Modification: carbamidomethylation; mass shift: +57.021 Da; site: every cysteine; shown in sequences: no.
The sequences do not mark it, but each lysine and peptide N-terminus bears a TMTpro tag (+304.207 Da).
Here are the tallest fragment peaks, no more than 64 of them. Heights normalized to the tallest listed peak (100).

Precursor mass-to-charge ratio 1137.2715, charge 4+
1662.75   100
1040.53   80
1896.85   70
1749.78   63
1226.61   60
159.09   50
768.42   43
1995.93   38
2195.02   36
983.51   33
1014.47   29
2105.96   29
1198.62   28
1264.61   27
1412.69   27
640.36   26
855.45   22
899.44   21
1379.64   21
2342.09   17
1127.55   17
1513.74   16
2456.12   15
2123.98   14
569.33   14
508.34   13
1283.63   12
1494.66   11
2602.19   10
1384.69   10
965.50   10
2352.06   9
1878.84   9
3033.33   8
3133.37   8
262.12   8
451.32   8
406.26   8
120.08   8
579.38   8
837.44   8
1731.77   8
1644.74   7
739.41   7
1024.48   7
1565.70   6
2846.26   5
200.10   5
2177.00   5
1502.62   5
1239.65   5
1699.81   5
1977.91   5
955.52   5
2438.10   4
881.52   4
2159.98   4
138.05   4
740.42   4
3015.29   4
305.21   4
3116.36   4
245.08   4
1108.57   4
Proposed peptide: TYAQSQGWWTGEDEFNFAQVFSPADDHLDCCAGK [0.99]
Mods: only the fixed ones
Molecular formula: C189[13C]14H287N47[15N]4O64S2
Theoretical neutral mass: 4545.0563 Da
Intensity explained: 94%
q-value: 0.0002
Source protein: Secernin-1 (Scrn1, Q6AY84)
Taxon: Rattus norvegicus
Neutral mass: 4545.057 Da
Matched peaks: 1662.75 (y12), 1040.53 (b7), 1896.85 (y14), 1749.78 (y13), 1226.61 (b8), 159.09 (imm. W), 768.42 (b4), 1995.93 (y15), 2195.02 (y17), 983.51 (b6), 1014.47 (y6), 2105.96 (y16-H2O), 1198.62 (a8), 1264.61 (y8), 1412.69 (b9), 640.36 (b3), 855.45 (b5), 899.44 (y5), 1379.64 (y9), 2342.09 (y18), 1127.55 (y7), 1513.74 (b10), 2456.12 (y19), 2123.98 (y16), 569.33 (b2), 508.34 (y2), 1494.66 (y10), 1384.69 (a9), 965.50 (b6-H2O), 2352.06 (b17), 1878.84 (y14-H2O), 3033.33 (y24), 262.12 (int FN), 451.32 (y1), 406.26 (b1), 120.08 (imm. F), 579.38 (y3), 837.44 (b5-H2O), 1731.77 (y13-H2O), 1644.74 (y12-H2O), 739.41 (y4), 1565.70 (y11), 200.10 (int AQ), 2177.00 (y17-H2O), 1699.81 (b12), 1977.91 (y15-H2O), 955.52 (a6), 2438.10 (y19-H2O), 740.42 (a4), 305.21 (cleaved tag), 3116.36 (y25-H2O), 245.08 (int ED)

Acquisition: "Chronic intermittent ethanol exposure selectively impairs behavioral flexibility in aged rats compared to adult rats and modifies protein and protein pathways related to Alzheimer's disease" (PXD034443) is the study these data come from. The sample was sourced from Rattus norvegicus. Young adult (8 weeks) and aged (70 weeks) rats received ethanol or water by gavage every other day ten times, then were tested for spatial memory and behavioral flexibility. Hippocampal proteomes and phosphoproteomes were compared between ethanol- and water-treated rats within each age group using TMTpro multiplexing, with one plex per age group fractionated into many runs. Sample conditions: material: hippocampus; time: young adult (8 weeks old at start); tmt mix: ethanol gavage and water gavage rats; fraction: 23. Cleaved with trypsin. Which instrument? Q Exactive HF.